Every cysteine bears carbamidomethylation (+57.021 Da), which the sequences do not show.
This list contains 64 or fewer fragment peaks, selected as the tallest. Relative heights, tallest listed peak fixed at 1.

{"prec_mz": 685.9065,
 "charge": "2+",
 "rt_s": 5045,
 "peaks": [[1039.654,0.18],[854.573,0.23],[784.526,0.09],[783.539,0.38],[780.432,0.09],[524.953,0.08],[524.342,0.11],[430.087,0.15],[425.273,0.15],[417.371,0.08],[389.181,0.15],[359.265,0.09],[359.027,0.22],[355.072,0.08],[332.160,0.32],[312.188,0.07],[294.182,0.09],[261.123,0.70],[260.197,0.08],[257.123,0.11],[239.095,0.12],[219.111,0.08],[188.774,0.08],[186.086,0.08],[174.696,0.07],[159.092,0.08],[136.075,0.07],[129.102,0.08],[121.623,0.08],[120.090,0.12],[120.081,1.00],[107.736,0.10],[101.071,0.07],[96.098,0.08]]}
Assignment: (+42.01)-AFAGQAPTIIVLK
Chance of being right: 99%
Modifications: acetylation on the N-terminus; Matched intensity: 69%; Bonds covered: 7 of 12; From protein: T-complex protein 1 subunit eta (ASPBRDRAFT_44947, A0A1L9UGA7); Organism: Aspergillus brasiliensis; Precursor neutral mass: 1369.798 Da
What each peak is:
101.071	imm. Q
120.081	imm. F
129.102	y_1-18
186.086	internal-GQ
219.111	internal-FA
257.123	internal-AGQ
260.197	y_2
261.123	b_2
332.160	b_3
359.265	y_3
389.181	b_4
425.273	internal-PTII
524.342	internal-PTIIV
783.539	y_7
854.573	y_8
1039.654	y_10

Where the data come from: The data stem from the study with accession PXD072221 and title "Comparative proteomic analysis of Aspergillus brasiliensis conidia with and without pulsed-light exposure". Derived from Aspergillus brasiliensis CBS 101740. Recorded for this sample: strain: CBS 101740; material: conidia; treatment: untreated control; dose: 0 J/cm2. The peptides come from proteins digested with trypsin. The mass spectrometer used for acquisition was Q Exactive HF.